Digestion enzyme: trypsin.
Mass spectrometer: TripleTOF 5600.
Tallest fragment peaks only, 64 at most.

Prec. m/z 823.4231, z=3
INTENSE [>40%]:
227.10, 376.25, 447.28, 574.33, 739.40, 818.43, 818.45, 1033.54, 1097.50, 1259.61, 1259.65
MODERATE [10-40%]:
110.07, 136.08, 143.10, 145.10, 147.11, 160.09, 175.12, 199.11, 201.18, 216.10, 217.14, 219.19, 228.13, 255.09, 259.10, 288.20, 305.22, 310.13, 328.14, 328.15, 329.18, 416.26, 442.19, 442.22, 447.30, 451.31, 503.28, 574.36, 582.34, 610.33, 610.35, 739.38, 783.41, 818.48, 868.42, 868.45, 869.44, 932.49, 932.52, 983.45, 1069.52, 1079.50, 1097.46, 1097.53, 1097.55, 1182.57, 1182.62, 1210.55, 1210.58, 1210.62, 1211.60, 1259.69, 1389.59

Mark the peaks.
y1 175.12, y2 288.20, y4 416.26, y6 574.33, y8 818.45, y9 932.49, y10 1033.54, y12 1259.65, b1 376.25, b2 447.28, b3 610.35, b4 739.40, b5 868.42, b8-NH3 1079.50, a3 582.34, int. SGAI 329.18, immonium Y 136.08

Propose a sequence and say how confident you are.
(itraq8)-AAYEENGGLPETNPFASGAIR
Assignment confidence: 99%
Alternatives: none

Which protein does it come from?
ALOG domain-containing protein (Ahy_A07g037250, A0A445CI76), residues 124 to 144; it is shared, with other genes numbering 1.

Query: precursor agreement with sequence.
The calculated value is m/z 823.4168, and the resulting error is +7.6 ppm.

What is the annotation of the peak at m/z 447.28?
m/z 447.28: b2, the first 2 residues (AA), charge 1+.

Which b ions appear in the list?
b1, b2, b3, b4 and b5.